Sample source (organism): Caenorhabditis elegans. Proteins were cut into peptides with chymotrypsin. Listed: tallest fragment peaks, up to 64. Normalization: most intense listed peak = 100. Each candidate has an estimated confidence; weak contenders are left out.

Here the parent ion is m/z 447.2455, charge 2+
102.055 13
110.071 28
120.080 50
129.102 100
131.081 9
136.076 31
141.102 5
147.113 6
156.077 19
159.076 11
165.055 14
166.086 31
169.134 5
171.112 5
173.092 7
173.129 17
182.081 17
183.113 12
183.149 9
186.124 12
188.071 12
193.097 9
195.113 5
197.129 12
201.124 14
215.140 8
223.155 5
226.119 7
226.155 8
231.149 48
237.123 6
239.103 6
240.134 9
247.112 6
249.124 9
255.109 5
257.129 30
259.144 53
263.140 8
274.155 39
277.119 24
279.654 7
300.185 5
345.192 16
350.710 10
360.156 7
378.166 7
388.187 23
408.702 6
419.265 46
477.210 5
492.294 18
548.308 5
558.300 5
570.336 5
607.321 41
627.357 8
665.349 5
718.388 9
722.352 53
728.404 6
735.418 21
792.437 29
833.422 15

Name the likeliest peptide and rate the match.
* TGKDRVAF	99%

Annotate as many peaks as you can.
120.080 = F immonium, 607.321 = y5, 166.086 = y1, 792.437 = y7, 735.418 = y6, 492.294 = y4, 159.076 = b2, 131.081 = a2, 718.388 = y6-NH3, 279.654 = b5++, 728.404 = b7, 237.123 = y2, 558.300 = b5

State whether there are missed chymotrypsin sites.
None present.